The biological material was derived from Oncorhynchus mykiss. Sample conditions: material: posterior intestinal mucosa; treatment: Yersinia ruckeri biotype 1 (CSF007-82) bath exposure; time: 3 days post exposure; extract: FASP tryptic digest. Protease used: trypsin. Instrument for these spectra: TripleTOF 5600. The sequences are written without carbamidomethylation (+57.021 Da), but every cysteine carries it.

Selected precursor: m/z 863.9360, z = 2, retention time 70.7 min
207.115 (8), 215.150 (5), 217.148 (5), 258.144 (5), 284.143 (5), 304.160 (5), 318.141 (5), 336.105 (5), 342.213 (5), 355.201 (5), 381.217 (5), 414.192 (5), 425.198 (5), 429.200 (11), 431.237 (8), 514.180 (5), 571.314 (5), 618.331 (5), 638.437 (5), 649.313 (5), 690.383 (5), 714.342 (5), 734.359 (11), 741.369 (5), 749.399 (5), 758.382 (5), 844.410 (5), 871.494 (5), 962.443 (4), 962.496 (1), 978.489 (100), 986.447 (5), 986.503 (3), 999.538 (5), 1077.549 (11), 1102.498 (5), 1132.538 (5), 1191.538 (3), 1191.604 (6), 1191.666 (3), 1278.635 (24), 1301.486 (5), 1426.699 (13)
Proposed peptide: TLSFSNVPFTLSEER (0.90)
Molecular formula: C77H119N19O26
Calculated mass: 1725.8574 Da
Precursor mass error: +0.0 ppm
Intensity explained: 46%
Bond coverage: 6 of 14
Observed mass: 1725.857 Da
Order not fixed by the main ion series: T1-F4, P8-F9, T10-E13, E14-R15
Labelled peaks: y2 (304.160), b4-H2O (431.237), y6 (734.359), y8 (978.489), y9 (1077.549), y10 (1191.604), y11 (1278.635)